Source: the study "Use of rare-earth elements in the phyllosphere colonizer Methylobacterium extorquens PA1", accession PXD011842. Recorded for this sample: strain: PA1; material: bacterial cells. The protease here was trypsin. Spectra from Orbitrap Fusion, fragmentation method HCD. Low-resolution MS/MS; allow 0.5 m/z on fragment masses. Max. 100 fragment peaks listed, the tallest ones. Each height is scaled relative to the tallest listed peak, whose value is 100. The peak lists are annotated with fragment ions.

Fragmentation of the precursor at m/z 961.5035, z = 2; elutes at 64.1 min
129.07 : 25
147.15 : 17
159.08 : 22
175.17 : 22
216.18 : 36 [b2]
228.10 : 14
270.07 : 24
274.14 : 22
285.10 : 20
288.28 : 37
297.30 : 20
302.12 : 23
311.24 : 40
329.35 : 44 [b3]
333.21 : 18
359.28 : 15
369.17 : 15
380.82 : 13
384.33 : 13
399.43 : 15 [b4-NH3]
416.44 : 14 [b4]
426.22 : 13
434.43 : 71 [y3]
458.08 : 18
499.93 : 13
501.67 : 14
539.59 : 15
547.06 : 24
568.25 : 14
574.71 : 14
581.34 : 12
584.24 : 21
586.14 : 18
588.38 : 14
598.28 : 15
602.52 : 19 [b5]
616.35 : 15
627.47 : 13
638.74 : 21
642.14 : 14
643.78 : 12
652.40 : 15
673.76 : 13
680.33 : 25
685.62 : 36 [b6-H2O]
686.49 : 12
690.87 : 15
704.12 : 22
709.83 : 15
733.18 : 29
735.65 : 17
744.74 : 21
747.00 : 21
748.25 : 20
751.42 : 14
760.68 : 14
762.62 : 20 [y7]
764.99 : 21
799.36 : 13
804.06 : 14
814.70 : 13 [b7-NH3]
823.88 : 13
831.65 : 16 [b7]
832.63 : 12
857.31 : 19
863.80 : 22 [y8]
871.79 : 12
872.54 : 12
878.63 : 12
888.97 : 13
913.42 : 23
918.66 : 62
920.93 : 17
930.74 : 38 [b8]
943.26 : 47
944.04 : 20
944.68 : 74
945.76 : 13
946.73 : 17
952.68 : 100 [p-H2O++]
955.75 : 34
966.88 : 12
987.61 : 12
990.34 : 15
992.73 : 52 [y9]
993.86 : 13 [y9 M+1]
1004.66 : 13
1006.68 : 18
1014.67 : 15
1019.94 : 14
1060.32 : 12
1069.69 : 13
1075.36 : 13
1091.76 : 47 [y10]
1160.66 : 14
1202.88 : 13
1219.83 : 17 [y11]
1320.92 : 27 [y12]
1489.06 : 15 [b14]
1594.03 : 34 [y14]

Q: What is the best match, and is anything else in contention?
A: SKISWTQVETGSAITWK
Match confidence: confident
Lower-ranked matches: none found

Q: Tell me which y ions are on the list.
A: y3, y7, y8, y9, y10, y11, y12 and y14.

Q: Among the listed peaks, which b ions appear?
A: b2, b3, b4, b5, b7, b8 and b14.